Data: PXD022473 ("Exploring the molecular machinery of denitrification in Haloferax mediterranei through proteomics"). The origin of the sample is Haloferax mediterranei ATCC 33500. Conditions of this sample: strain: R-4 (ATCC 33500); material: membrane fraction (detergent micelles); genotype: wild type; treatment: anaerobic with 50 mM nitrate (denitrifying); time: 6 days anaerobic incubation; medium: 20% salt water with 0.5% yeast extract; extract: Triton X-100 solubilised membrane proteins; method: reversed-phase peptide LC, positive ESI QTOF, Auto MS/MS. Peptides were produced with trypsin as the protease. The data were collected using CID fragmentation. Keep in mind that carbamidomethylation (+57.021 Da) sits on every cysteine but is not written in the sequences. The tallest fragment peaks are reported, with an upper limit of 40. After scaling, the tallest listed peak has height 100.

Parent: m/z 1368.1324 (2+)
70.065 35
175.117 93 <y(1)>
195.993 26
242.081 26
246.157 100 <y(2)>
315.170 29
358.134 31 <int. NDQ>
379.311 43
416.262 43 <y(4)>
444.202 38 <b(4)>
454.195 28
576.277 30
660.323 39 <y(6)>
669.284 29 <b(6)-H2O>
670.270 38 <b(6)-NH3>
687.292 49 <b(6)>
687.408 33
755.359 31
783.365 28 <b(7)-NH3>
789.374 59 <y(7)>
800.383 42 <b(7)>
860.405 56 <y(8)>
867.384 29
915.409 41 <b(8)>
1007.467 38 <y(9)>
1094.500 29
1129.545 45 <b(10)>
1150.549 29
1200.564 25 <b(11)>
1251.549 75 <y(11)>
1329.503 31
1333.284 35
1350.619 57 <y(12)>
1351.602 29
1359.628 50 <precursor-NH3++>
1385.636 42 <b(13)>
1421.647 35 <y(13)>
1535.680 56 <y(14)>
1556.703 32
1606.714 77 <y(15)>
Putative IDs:
  TDLNDQLDTLANAVDEFAEDEAVAR (0.99)
Calculated monoisotopic mass: 2734.2570 Da
Precursor error: -2.5 ppm
Source protein: Transcription antitermination protein (HFX_0025, I3R0K9)
Neutral mass: 2734.250 Da